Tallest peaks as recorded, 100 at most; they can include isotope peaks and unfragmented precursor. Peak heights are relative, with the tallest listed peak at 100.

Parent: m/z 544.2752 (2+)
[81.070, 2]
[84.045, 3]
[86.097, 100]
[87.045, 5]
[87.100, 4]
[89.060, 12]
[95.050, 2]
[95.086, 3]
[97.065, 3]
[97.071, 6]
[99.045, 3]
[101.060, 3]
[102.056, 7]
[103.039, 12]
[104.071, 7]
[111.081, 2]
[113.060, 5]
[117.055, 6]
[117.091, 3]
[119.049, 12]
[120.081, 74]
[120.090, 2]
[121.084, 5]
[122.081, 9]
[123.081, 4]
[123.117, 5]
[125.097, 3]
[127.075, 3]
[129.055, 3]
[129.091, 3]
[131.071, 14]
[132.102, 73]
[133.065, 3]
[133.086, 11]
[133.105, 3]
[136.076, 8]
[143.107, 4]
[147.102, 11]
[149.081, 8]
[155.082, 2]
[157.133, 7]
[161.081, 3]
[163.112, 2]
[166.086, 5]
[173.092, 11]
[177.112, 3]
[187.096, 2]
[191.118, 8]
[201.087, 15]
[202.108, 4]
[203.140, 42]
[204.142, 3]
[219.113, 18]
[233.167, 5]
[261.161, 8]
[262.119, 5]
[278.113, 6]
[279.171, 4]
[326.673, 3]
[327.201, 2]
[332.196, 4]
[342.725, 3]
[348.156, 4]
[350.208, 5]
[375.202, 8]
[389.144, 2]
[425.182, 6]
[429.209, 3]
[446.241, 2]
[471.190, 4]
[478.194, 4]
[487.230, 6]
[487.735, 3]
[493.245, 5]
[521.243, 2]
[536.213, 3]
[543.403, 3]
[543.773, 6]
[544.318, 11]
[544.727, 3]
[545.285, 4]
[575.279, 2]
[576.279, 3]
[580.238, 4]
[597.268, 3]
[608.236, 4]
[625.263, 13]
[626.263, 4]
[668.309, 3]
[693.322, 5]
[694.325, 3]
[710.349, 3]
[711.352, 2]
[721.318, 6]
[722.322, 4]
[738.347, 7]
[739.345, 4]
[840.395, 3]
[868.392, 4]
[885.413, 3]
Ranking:
1. AEYNFLFAL - 99%
Modified residues: none | Molecular formula: C54H74N10O14 | Calculated monoisotopic mass: 1086.5386 Da | Precursor mass error: -2.5 ppm | Cleavages seen: 6 of 8 | Source protein: Nucleoporin NUP188 (NUP188, Q5SRE5) | Position in protein: 1584-1592
Peak annotations:
imm. L/I: 86.097
imm. F: 120.081
y1: 132.102
y2: 203.140
internal-FA: 219.113
b2: 201.087
b5: 625.263
a2: 173.092
internal-FA-CO: 191.118
internal-FL: 261.161
imm. Y: 136.076
internal-NFL: 375.202
b6: 738.347
imm. E: 102.056
b6-NH3: 721.318
internal-YN: 278.113
internal-YNF: 425.182
imm. F isotope: 121.084
internal-FL-CO: 233.167
internal-NF: 262.119
y3: 350.208
imm. L/I isotope: 87.100
y3-H2O: 332.196
b5 isotope: 626.263
b7-NH3: 868.392
b4: 478.194
b6-NH3 isotope: 722.322
b5-NH3: 608.236
b6 isotope: 739.345
a6: 710.349
b7: 885.413
imm. E-H2O: 84.045
y1 isotope: 133.105
y2 isotope: 204.142
a5: 597.268
a6 isotope: 711.352

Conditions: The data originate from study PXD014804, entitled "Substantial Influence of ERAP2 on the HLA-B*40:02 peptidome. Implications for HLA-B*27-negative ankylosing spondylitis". Derived from Homo sapiens. Sample details: strain: HMy2.C1R transfected with HLA-B*40:02; material: B lymphoblastoid cells; extract: HLA class I-bound peptides (W6/32 immunoaffinity, acid elution). Protease digestion: not performed. Instrument: Q Exactive; fragmentation: HCD.